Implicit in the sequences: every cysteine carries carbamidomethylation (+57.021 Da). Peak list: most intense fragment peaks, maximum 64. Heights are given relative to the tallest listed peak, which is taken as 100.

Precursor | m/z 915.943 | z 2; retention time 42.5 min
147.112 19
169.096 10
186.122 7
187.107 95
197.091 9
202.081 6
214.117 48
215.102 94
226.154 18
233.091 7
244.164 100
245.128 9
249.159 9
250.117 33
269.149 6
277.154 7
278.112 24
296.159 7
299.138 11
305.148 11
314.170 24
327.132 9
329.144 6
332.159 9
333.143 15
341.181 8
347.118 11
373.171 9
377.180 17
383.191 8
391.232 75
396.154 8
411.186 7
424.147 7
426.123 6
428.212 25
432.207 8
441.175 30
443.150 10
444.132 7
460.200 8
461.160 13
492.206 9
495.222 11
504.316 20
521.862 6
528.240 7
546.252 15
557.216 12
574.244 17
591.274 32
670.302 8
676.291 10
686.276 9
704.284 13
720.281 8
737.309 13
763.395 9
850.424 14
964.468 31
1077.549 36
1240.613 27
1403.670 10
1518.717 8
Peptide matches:
* DVVNYYLNSGSDIFPK | 99%
Formula: C84H123N19O27 | Theoretical neutral mass: 1829.8836 Da | Matched intensity: 78% | Bond coverage: 12 of 15 | Protein match: Phosphoenolpyruvate carboxylase (Fjoh_2806, A5FG47) | Protein's organism: Flavobacterium johnsoniae | Neutral mass: 1829.871 Da
Peak labels: 147.11 is y1 | 186.12 is int. VN-CO | 187.11 is a2 | 197.09 is b2-H2O | 202.08 is int. NS | 214.12 is int. VN | 215.10 is b2 | 226.15 is y2-H2O | 244.16 is y2 | 245.13 is int. FP | 249.16 is int. YL-CO | 250.12 is int. NY-CO | 277.15 is int. YL | 278.11 is int. NY | 296.16 is b3-H2O | 299.14 is int. YY-CO | 314.17 is b3 | 327.13 is int. YY | 347.12 is int. SGSD | 373.17 is int. GSDI | 377.18 is int. VNY | 391.23 is y3 | 411.19 is b4-NH3 | 428.21 is b4 | 441.18 is int. NYY | 504.32 is y4 | 574.24 is b5-NH3 | 591.27 is b5 | 737.31 is b6-NH3 | 763.40 is y7 | 850.42 is y8 | 964.47 is y9 | 1077.55 is y10 | 1240.61 is y11 | 1403.67 is y12

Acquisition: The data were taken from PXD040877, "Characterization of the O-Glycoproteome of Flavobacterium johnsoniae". The analysed material came from Flavobacterium johnsoniae UW101. Recorded for this sample: strain: UW101; material: soluble fraction; extract: SDS-PAGE gel bands, trypsin digest. Protease for the digest: trypsin. Instrument = Orbitrap Fusion Lumos.